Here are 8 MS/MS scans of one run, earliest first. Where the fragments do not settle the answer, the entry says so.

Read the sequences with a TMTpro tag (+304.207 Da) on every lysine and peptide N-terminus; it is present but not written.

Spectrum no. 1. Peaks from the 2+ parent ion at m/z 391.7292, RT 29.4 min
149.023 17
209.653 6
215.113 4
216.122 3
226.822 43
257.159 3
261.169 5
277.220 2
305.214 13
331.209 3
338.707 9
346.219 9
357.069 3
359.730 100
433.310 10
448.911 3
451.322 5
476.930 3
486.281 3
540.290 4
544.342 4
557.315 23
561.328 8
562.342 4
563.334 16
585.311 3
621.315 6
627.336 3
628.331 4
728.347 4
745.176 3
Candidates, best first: unidentified

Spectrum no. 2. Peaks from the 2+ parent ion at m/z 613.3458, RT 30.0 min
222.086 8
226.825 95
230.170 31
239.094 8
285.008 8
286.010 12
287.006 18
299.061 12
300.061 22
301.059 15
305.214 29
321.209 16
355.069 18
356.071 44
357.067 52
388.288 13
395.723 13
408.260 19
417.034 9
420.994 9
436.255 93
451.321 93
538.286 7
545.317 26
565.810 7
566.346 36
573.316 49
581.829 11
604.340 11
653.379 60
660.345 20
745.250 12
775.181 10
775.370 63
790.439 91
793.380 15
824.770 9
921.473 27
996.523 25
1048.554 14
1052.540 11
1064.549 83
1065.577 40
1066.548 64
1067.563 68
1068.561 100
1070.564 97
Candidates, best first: unassigned

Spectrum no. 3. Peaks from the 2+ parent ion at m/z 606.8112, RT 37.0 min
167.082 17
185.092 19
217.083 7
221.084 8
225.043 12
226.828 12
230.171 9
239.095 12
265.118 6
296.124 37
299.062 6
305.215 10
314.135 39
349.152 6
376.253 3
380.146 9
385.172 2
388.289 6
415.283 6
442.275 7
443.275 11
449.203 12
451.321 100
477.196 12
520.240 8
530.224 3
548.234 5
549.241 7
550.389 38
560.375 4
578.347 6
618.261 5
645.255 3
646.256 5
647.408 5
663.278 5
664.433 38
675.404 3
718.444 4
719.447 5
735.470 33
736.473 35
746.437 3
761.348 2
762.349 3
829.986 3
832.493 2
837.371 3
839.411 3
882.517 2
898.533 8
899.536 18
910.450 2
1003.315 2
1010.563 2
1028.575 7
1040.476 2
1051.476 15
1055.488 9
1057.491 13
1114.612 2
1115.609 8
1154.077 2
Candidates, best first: unknown

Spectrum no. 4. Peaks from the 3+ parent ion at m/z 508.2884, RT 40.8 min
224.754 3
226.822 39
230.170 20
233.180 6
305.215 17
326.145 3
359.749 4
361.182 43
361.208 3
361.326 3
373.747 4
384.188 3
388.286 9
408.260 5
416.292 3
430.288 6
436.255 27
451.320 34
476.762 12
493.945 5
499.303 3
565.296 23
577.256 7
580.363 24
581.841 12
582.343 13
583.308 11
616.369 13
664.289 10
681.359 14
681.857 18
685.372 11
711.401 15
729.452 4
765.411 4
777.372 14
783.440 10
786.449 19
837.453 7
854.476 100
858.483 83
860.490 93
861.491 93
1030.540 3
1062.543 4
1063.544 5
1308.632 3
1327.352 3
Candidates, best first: {"RATILSTDGER": "strong, 85%", "something unlisted": "very weak, 15%"}
Molecular formula: C57[13C]7H112N18[15N]2O22 | Monoisotopic mass: 1521.8436 Da | Intensity explained: 17% | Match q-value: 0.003 | Species: Bdellovibrio bacteriovorus | Order not shown by the fragments: A2-I4, T7-D8, G9-R11
Fragment ions: y3 (361.182), y5 (577.256), y6 (664.289), y7 (777.372), y10 (1062.543), b4++ (373.747), b5++ (430.288), b8++ (581.841), b3-NH3 (616.369), b4-NH3 (729.452), tag ion (305.215), b8++ iso1 (582.343), y10 iso1 (1063.544)

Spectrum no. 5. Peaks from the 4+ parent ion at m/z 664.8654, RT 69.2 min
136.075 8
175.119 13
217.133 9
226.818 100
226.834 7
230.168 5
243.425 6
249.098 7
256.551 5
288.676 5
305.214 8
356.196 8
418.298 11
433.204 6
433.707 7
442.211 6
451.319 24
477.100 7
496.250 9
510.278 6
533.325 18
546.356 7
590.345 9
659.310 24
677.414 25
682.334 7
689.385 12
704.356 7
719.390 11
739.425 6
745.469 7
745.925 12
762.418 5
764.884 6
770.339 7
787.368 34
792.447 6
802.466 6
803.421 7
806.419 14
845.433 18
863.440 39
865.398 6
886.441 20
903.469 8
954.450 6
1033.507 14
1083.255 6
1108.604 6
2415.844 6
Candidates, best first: no confident match
Seems to contain ions of: LDGESGPFVQYSYAR [z=3] - y1 (175.119), y4 (496.250), b2 (533.325), b3 (590.345), y5 (659.310), b4 (719.390), y6 (787.368), b5 (806.419), b6 (863.440), y7 (886.441), y8 (1033.507)

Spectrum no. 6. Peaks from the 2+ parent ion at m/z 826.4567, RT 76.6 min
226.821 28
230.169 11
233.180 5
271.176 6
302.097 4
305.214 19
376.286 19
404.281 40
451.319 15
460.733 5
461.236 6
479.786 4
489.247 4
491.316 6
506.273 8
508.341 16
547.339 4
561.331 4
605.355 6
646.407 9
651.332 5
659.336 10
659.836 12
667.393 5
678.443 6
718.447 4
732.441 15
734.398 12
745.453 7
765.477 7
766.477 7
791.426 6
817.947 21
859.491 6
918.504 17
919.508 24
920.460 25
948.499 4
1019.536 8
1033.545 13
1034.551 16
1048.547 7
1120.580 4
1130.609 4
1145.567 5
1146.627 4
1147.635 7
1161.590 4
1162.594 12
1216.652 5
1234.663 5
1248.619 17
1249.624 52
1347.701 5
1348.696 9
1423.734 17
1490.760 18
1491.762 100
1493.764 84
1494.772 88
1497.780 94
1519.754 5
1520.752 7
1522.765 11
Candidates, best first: {"VSNEGELISMIR": "weak, 60%", "VSNEGELIAM(ox)IR": "very weak, 30%"}
The evidence is split between these peptides.
Fragment ions (top candidate): y4 (506.273), y6 (732.441), y8 (918.504), y10 (1161.590), y11 (1248.619), b1 (404.281), b2 (491.316), b3 (605.355), b4 (734.398), b5 (791.426), b6 (920.460), b7 (1033.545), b8 (1146.627), y2-NH3 (271.176), y4-NH3 (489.247), a1 (376.286), tag ion (305.214), b7 iso1 (1034.551)

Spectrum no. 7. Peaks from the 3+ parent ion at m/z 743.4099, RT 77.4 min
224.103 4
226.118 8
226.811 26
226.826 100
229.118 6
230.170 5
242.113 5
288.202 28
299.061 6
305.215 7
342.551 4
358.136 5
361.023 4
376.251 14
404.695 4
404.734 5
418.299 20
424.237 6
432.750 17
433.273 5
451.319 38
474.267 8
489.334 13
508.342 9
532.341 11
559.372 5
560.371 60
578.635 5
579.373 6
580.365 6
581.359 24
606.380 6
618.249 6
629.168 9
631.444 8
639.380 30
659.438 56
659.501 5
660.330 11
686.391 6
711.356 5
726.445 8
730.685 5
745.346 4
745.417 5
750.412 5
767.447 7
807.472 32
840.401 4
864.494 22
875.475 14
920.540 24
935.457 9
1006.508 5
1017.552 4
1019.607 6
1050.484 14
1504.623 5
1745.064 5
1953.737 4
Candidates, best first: {"IYPELVETDPQGMK": "very strong, 99%"}
Molecular formula: C88[13C]14H164N18[15N]4O30S | Monoisotopic mass: 2227.2056 Da | Intensity explained: 26% | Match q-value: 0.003 | Species: Bdellovibrio bacteriovorus | Order not shown by the fragments: P3-L5, E7-D9, G12-M13
Fragment ions: y1 (451.319), y3 (639.380), y4 (767.447), y5 (864.494), y5++ (432.750), b1 (418.299), b2 (581.359), b5 (920.540), b6 (1019.607), y4-NH3 (750.412), y5-NH3++ (424.237), tag ion (305.215)

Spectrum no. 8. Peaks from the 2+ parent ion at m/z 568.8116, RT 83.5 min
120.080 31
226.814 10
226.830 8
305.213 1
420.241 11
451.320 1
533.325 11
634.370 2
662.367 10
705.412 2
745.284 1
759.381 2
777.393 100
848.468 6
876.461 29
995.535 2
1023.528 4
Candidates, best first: unassigned

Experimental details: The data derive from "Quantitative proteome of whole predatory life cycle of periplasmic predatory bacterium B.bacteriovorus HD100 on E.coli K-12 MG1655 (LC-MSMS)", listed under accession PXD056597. organism=Bdellovibrio bacteriovorus HD100. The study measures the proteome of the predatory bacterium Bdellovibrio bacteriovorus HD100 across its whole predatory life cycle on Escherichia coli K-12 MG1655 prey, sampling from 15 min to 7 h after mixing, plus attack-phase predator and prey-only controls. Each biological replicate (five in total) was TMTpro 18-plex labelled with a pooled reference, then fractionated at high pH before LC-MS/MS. The sample: strain: HD100 and K-12 MG1655; material: cell pellet; genotype: wild type; medium: Ca/HEPES buffer. Enzymatic digestion was performed using trypsin. These spectra were measured on Orbitrap Fusion Lumos.